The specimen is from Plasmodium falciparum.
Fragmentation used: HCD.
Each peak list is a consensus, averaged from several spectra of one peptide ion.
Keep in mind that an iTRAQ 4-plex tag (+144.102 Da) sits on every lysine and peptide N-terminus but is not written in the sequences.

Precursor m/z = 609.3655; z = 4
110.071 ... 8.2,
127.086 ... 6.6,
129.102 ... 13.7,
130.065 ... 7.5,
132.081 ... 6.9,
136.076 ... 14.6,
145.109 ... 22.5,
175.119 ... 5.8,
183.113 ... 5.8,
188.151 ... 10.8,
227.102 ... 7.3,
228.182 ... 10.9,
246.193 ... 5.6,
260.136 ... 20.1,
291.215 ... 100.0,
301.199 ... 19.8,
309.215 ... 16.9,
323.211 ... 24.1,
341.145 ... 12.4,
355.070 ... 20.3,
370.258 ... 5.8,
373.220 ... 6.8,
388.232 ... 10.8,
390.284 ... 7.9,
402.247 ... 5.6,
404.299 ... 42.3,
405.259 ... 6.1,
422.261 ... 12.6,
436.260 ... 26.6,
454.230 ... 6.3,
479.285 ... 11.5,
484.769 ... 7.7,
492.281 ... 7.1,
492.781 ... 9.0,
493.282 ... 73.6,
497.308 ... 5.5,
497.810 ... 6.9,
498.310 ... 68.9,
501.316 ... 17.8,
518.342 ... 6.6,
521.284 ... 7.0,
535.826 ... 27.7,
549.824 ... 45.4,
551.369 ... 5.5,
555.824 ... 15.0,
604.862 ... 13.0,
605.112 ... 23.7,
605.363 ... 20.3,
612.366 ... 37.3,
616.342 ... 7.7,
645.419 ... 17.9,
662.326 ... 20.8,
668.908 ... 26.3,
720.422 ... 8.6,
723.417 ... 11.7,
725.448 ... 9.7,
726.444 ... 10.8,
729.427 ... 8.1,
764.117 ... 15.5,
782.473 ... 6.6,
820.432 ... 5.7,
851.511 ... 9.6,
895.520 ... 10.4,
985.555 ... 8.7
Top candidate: DLKPENLLLDKDGFIK
ID confidence: 0.99
PTMs: only the fixed ones
Monoisotopic mass: 2433.4330 Da
Cleavages seen: 13 of 15
Order not fixed by the main ion series: P4-E5, D12-G13
What each peak is:
* 145.109 = whole tag
* 227.102 = int(PE)
* 260.136 = b1
* 291.215 = y1
* 323.211 = b3++
* 341.145 = int(PEN)
* 370.258 = int(KP)
* 373.220 = b2
* 388.232 = int(DK)
* 404.299 = y2
* 436.260 = b5++
* 454.230 = int(PENL)
* 484.769 = b6-NH3++
* 493.282 = b6++
* 498.310 = y6++
* 501.316 = int(LDK)
* 549.824 = b7++
* 551.369 = y3
* 555.824 = y7++
* 604.862 = prec-H2O++++
* 605.112 = prec-NH3++++
* 605.363 = prec-NH3++++ 13C
* 612.366 = y8++
* 616.342 = int(LDKD)
* 645.419 = b3
* 668.908 = y9++
* 720.422 = b10++
* 723.417 = y5
* 725.448 = y10++
* 782.473 = y11++
* 895.520 = y13++
* 985.555 = b6